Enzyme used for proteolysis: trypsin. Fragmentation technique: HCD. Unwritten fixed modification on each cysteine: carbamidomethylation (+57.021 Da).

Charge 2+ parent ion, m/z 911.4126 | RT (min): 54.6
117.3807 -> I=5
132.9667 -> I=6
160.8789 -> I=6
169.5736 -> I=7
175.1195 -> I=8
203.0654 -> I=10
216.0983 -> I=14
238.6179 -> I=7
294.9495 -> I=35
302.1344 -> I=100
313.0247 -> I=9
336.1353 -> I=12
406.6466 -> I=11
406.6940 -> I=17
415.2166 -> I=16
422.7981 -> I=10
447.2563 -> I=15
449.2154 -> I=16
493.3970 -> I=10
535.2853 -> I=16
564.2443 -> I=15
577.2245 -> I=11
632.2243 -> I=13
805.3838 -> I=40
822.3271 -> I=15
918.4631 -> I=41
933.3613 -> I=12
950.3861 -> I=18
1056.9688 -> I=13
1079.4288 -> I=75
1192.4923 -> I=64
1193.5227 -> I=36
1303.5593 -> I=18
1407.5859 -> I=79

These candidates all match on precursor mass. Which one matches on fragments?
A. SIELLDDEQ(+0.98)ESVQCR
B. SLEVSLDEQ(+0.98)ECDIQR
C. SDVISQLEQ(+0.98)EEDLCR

C, SDVISQLEQ(+0.98)EEDLCR. Matching the b and y ions to the spectrum gives 1 for A, 1 for B and 7 for C.

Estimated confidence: confident
Explained peaks: {"y1": 175.12, "b2": 203.07, "internal-SQ": 216.10, "b3": 302.13, "b4": 415.22, "y7-NH3": 933.36, "y7": 950.39, "y8": 1079.43, "y10-NH3": 1303.56, "y11": 1407.59}